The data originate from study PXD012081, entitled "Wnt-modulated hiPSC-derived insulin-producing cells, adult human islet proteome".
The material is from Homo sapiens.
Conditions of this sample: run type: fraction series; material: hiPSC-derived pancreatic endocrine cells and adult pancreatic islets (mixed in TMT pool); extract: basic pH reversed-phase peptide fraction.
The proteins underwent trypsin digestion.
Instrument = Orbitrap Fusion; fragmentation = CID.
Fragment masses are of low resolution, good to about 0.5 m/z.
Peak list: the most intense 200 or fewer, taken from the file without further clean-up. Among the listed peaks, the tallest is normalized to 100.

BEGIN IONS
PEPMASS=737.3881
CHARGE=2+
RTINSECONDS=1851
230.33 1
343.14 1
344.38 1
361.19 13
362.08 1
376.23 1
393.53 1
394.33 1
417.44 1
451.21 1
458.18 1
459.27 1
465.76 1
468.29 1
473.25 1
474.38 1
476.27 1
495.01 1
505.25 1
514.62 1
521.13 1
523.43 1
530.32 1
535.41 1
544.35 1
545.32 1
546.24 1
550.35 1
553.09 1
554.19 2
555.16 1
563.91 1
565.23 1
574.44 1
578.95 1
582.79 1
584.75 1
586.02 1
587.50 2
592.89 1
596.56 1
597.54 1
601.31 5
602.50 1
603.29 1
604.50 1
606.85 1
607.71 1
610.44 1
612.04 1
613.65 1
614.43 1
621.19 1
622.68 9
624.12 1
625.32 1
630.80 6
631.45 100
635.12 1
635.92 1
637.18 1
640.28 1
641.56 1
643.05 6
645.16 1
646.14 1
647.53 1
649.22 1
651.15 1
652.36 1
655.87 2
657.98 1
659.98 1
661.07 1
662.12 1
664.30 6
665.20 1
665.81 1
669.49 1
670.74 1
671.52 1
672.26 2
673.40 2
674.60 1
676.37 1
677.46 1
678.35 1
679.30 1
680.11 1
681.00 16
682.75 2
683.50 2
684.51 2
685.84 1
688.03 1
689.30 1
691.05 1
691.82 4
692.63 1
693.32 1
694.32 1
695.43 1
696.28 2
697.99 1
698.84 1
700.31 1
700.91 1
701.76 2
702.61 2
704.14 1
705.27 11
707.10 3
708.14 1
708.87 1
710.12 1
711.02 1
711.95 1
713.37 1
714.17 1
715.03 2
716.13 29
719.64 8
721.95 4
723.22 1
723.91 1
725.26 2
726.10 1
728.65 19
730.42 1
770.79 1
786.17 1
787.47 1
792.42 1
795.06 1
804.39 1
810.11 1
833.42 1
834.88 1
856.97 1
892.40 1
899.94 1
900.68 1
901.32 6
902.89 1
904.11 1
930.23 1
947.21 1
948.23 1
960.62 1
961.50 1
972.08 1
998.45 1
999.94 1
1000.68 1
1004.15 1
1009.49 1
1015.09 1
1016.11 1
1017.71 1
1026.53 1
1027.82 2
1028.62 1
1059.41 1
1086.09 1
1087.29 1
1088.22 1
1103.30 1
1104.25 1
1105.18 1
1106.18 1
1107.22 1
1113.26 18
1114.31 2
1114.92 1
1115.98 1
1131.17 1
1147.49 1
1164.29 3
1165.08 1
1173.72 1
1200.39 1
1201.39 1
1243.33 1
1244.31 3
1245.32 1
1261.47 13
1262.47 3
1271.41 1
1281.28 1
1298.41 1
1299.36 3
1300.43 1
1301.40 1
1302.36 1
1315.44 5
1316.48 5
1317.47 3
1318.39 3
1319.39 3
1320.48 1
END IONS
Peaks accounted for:
- y3, 361.19
- y8, 1164.29
- y9, 1261.47
- y9^2, 631.45
- y10^2, 681.00
- b8, 1113.26
- b10, 1299.36
- y9-NH3, 1244.31
- y3 iso1, 362.08
- b8 iso1, 1114.31
- y9-NH3 iso1, 1245.32
- y9 iso1, 1262.47
- b10 iso1, 1300.43
Best match: [+42.0106]-AVPGC[+57.0215]NK[+229.1629]DSVR (very high, 99%)
Modified residues: acetylation on the N-terminus, carbamidomethylation on C5 and a TMT 6/10/11-plex tag on K7
Chemical formula: C58[13C]4H105N18[15N]O20S
Calculated mass: 1472.7609 Da
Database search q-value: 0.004
Species: Homo sapiens
Observed mass: 1472.762 Da
Stretches of unproven order: G4-D8, S9-V10